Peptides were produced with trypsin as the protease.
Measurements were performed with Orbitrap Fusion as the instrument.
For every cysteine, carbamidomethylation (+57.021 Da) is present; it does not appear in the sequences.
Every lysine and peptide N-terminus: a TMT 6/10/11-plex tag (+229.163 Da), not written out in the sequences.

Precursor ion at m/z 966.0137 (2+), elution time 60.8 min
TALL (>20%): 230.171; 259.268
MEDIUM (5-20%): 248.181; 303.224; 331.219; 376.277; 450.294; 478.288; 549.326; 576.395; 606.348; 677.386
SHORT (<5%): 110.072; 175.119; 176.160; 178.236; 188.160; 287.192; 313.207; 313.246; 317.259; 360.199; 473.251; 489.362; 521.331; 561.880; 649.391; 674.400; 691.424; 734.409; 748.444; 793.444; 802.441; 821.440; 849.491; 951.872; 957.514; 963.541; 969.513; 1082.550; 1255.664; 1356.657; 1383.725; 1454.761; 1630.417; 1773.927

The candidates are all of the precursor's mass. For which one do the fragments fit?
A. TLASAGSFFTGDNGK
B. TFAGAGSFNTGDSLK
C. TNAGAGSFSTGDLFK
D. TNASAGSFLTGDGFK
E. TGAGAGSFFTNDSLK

B, that is, TFAGAGSFNTGDSLK. b and y ions that find a matching peak: 2 for A, 15 for B, 2 for C, 2 for D and 5 for E.

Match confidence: 99%
Interpreted peaks: 230.171 = whole tag, 303.224 = a1, 331.219 = b1, 376.277 = y1, 450.294 = a2, 478.288 = b2, 489.362 = y2, 521.331 = a3, 549.326 = b3, 576.395 = y3, 606.348 = b4, 649.391 = a5, 674.400 = y4-NH3, 677.386 = b5, 691.424 = y4, 734.409 = b6, 748.444 = y5, 793.444 = a7, 821.440 = b7, 849.491 = y6, 957.514 = prec-NH3++, 963.541 = y7, 1082.550 = b9